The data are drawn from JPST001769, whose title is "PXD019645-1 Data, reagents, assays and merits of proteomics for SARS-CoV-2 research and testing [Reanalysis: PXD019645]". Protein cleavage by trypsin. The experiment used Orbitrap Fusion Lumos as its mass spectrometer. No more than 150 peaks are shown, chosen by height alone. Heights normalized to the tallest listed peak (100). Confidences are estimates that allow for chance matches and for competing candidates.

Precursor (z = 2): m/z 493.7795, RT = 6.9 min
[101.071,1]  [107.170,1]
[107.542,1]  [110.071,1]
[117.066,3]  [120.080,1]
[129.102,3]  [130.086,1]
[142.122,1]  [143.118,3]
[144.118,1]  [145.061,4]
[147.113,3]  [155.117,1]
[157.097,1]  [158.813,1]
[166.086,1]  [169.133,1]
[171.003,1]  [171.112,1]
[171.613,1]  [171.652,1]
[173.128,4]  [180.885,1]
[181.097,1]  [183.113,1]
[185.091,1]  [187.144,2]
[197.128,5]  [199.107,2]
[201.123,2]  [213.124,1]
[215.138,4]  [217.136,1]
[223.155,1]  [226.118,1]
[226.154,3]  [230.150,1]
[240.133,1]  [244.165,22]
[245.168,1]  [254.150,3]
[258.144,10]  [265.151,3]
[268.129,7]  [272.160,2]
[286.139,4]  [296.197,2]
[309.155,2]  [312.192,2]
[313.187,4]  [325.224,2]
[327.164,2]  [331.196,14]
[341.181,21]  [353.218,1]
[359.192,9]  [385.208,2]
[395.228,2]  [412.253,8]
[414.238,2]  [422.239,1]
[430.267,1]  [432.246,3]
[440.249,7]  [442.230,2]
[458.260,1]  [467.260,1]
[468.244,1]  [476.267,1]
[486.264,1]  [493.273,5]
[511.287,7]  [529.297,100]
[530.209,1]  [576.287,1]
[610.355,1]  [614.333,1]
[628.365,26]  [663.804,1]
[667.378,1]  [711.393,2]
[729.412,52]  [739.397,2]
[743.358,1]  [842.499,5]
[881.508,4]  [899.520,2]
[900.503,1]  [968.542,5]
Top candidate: SGLTVPTSPK (very strong)
Chemical formula: C43H75N11O15
Theoretical neutral mass: 985.5444 Da
Mass error: +0.0 ppm
Intensity explained: 86%
Backbone bonds with an ion: 9 of 9
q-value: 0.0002
Neutral mass: 985.544 Da
Order not fixed by the main ion series: none
Fragment matches: 147.113 [y1], 244.165 [y2], 331.196 [y3], 432.246 [y4], 529.297 [y5], 265.151 [y5^2+], 628.365 [y6], 729.412 [y7], 842.499 [y8], 899.520 [y9], 145.061 [b2], 258.144 [b3], 359.192 [b4], 458.260 [b5], 129.102 [y1-H2O], 130.086 [y1-NH3], 226.154 [y2-H2O], 313.187 [y3-H2O], 414.238 [y4-H2O], 511.287 [y5-H2O], 610.355 [y6-H2O], 881.508 [y9-H2O], 240.133 [b3-H2O], 341.181 [b4-H2O], 440.249 [b5-H2O], 117.066 [a2], 230.150 [a3], 430.267 [a5], 143.118 [int(GL-CO)], 157.097 [int(SP-CO)], 169.133 [int(VP-CO)], 171.112 [int(GL)], 173.128 [int(TV-CO)], 181.097 [int(PT-H2O)], 183.113 [int(TV-H2O)], 185.091 [int(SP)], 187.144 [int(LT-CO)], 197.128 [int(VP)], 199.107 [int(PT)], 201.123 [int(TV)], 215.138 [int(LT)], 254.150 [int(GLT-H2O)], 268.129 [int(PTS-H2O)], 272.160 [int(GLT)], 286.139 [int(PTS)], 385.208 [int(VPTS)], 245.168 [y2 iso1]